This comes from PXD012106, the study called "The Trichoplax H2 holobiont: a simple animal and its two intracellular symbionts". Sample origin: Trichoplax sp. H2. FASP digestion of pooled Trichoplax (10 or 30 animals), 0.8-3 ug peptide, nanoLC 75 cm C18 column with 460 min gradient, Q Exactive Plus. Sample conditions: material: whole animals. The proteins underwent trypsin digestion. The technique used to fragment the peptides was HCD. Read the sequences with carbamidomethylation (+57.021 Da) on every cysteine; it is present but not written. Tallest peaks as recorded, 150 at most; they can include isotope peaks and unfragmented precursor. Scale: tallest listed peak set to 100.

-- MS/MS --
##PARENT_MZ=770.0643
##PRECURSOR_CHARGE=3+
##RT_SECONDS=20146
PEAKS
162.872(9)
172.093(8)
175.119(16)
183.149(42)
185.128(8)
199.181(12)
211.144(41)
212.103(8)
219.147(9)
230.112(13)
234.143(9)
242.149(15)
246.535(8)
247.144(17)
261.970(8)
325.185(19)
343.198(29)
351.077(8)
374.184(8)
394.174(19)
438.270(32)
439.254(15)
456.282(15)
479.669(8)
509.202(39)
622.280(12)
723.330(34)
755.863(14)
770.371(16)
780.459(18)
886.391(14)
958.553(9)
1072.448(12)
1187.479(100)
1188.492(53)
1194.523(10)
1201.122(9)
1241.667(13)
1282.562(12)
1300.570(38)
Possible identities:
  IQTLIGATPLLN[+0.9840]GEYTIDCSK (confidence 99%)
Chemical formula: C101H166N24O35S
Explained intensity: 77%
Bonds covered: 13 of 20
From protein: Peptidase A1 domain-containing protein (TRIADDRAFT_36909, B3RJC6)
Position in protein: 289-309
Precursor neutral mass: 2307.171 Da
Ion assignments:
| m/z | ion |
|---|---|
| 234.143 | y2 |
| 394.174 | y3 |
| 509.202 | y4 |
| 622.280 | y5 |
| 723.330 | y6 |
| 886.391 | y7 |
| 1072.448 | y9 |
| 1187.479 | y10 |
| 1300.570 | y11 |
| 755.863 | y13(2+) |
| 242.149 | b2 |
| 343.198 | b3 |
| 456.282 | b4 |
| 1282.562 | y11-H2O |
| 325.185 | b3-H2O |
| 438.270 | b4-H2O |
| 439.254 | b4-NH3 |
| 780.459 | b8-H2O |
| 183.149 | internal-PL-CO |
| 211.144 | internal-PL |
| 212.103 | internal-QT-H2O |
| 230.112 | internal-QT |
| 1188.492 | y10+i |